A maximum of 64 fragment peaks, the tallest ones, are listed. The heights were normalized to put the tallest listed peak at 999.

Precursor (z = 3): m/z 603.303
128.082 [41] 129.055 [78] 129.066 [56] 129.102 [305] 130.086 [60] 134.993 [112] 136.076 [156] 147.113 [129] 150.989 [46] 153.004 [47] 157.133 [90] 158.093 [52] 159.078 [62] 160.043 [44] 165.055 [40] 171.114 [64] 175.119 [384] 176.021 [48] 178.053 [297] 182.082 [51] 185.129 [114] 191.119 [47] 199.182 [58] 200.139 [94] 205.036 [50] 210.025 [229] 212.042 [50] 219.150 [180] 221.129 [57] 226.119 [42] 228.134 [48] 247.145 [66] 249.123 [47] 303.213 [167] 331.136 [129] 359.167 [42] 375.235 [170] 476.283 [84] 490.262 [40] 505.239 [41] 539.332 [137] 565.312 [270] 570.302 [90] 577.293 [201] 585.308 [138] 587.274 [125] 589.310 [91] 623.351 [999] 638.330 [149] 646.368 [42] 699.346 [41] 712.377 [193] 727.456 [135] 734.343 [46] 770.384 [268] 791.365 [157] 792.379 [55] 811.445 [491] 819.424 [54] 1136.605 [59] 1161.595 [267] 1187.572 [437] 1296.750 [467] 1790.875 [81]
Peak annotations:
| m/z | ion |
|---|---|
| 175.12 | y1+ |
| 490.26 | y4+ |
| 577.29 | y5+ |
| 819.42 | y7+ |
| 359.17 | b3+ |
| 587.27 | b5+ |
| 734.34 | b6+ |
| 791.37 | b7+ |
| 158.09 | y1-NH3+ |
Best match: RSDVEFGPTNKSEVSR
Chance of being right: 0.90
Modified residues: none
Molecular formula: C75H122N24O28
Theoretical neutral mass: 1806.8860 Da
Explained intensity: 12%
Source protein: Nucleolar complex protein 2 (NOC2, P39744)
Measured neutral mass: 1806.887 Da
Stretches of unproven order: R1-D3, V4-E5, P8-T9, N10-K11, E13-S15

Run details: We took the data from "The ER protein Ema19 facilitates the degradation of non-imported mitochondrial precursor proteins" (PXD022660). Species in the dataset: Chlamydomonas reinhardtii and Saccharomyces cerevisiae. The sample: material: cell lysate; medium: full medium with 2% glucose; extract: GFP-Trap co-immunoprecipitation, on-bead tryptic digest. Protein cleavage by trypsin. Instrument: Q Exactive HF. Multiply charged fragments may be listed at their singly charged m/z, since the data were charge-deconvoluted.